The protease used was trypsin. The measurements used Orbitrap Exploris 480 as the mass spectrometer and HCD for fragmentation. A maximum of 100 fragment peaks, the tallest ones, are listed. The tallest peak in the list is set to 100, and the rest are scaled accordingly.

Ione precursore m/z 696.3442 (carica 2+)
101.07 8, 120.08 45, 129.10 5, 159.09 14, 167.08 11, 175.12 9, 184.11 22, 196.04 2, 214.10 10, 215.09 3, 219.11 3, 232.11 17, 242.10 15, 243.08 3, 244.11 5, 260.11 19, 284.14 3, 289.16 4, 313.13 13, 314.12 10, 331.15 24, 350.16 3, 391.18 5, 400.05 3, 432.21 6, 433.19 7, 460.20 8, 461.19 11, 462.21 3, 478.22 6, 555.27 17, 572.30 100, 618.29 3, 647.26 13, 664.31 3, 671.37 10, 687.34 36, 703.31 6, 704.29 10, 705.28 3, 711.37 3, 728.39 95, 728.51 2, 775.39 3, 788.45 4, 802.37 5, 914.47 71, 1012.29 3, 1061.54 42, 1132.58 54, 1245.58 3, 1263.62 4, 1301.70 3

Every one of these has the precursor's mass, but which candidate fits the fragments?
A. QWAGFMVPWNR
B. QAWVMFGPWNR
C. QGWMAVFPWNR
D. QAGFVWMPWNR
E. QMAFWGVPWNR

E, peptide QMAFWGVPWNR. Tally of matched b and y ions: 5 for A, 4 for B, 4 for C, 4 for D and 12 for E.

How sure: high, 99%
Marked peaks: 101.07 -> a1, 120.08 -> imm F, 159.09 -> imm W, 175.12 -> y1, 219.11 -> int. AF, 232.11 -> a2, 242.10 -> b2-H2O, 243.08 -> b2-NH3, 244.11 -> int. WG, 260.11 -> b2, 284.14 -> int. PW, 289.16 -> y2, 313.13 -> b3-H2O, 314.12 -> b3-NH3, 331.15 -> b3, 350.16 -> int. MAF, 391.18 -> int. FWG, 460.20 -> b4-H2O, 461.19 -> b4-NH3, 478.22 -> b4, 555.27 -> y4-NH3, 572.30 -> y4, 647.26 -> b5-NH3, 671.37 -> y5, 687.34 -> precursor-H2O^2+, 703.31 -> b6-H2O, 704.29 -> b6-NH3, 711.37 -> y6-NH3, 728.39 -> y6, 802.37 -> b7-H2O, 914.47 -> y7, 1061.54 -> y8, 1132.58 -> y9, 1263.62 -> y10